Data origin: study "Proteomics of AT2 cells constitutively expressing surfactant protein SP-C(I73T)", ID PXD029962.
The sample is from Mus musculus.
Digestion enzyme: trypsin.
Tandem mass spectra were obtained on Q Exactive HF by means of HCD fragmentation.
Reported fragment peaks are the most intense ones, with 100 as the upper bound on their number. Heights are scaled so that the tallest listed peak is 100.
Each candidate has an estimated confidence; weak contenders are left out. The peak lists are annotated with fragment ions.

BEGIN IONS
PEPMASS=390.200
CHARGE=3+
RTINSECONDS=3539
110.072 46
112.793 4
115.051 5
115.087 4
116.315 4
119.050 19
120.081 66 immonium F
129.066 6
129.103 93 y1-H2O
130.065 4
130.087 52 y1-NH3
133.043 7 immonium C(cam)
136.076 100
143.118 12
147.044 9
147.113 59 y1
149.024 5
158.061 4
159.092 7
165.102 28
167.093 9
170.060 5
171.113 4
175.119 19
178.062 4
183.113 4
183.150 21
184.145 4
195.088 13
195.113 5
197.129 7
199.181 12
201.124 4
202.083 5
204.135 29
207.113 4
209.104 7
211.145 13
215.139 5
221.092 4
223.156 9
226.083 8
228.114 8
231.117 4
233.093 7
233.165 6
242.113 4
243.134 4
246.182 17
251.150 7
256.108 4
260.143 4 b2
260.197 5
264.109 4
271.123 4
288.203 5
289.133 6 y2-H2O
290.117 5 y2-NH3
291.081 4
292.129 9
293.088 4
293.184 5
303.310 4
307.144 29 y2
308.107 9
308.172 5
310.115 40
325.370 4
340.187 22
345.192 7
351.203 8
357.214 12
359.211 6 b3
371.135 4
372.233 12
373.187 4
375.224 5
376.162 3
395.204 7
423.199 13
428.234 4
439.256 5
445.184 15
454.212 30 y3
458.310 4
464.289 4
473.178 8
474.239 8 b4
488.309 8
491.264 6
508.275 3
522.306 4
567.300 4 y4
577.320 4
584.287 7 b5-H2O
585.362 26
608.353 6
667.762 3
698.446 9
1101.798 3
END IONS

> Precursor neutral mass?
The calculation (m/z − 1.00728) × 3 returns 1167.578 Da.

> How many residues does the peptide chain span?
Number of residues: 9.

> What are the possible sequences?
1. KMVDQLFC(cam)K, probability 0.99

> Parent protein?
General transcription factor II-I (Gtf2i, Q9ESZ8), residues 468 to 476.

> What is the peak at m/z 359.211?
m/z 359.211 is labelled b3, which refers to the first 3 residues (KMV), charge 1+.

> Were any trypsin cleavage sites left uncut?
Yes; the enzyme missed 1, after K1.

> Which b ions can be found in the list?
b2, b3 and b4.